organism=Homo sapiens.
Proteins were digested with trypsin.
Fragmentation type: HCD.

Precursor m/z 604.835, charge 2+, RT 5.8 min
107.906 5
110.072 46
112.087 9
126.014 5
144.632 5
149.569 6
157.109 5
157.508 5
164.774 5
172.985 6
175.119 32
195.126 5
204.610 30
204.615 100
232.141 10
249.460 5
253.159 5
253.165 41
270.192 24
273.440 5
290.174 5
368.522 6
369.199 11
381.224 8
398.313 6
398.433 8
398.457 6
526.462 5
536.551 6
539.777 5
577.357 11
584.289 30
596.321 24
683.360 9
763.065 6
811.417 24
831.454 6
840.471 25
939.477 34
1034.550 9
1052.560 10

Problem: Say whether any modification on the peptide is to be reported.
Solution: No, there is none to report.

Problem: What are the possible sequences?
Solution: LRQQVTNHGR
How sure: almost certain
Other candidates: none

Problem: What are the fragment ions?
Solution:
m/z 110.072: imm H
m/z 112.087: imm R-NH3
m/z 157.109: y1-H2O
m/z 175.119: y1
m/z 232.141: y2
m/z 253.165: b2-NH3
m/z 270.192: b2
m/z 369.199: y3
m/z 381.224: b3-NH3
m/z 539.777: y9-NH3++
m/z 584.289: y5
m/z 596.321: parent-NH3++
m/z 683.360: y6
m/z 811.417: y7
m/z 840.471: b7
m/z 939.477: y8
m/z 1034.550: b9